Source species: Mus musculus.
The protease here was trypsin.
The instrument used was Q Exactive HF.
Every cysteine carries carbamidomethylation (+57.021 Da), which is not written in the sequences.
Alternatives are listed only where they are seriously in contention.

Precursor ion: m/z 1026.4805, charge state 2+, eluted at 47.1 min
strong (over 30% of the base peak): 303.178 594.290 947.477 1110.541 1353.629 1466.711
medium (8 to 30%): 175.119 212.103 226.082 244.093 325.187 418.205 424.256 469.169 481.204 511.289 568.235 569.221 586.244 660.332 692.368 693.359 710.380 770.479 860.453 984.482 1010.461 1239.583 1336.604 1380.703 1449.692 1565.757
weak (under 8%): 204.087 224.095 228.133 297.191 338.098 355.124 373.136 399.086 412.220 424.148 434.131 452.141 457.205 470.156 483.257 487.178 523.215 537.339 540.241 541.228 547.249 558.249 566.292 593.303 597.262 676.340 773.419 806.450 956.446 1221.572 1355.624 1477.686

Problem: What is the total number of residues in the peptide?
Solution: The peptide is 17 residues long.

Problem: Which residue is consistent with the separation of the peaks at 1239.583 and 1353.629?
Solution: That is a gap of 114.046, so it matches asparagine (N) (residue mass 114.043).

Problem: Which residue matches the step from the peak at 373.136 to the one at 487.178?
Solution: Difference 114.042, in line with asparagine (N) (residue mass 114.043).

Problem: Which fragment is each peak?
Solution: 175.119 y1 +R, 303.178 y2 +Q, 418.205 y3 +D, 547.249 y4 +E, 660.332 y5 +L, 773.419 y6 +I, 860.453 y7 +S, 947.477 y8 +S, 1110.541 y9 +Y, 1239.583 y10 +E, 1353.629 y11 +N, 1466.711 y12 +I, 244.093 b2 +EN, 373.136 b3 +E, 487.178 b4 +N, 586.244 b5 +V, 1221.572 y10-H2O, 1336.604 y11-NH3, 1449.692 y12-NH3, 226.082 b2-H2O, 355.124 b3-H2O, 469.169 b4-H2O, 470.156 b4-NH3, 568.235 b5-H2O, 569.221 b5-NH3, 558.249 a5, 228.133 internal-IN, 457.205 internal-NENV

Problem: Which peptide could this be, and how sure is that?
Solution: ENENVINEYSSILEDQR 99%

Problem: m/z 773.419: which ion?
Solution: The signal at m/z 773.419 is annotated y6: the last 6 residues (ILEDQR), charge 1+.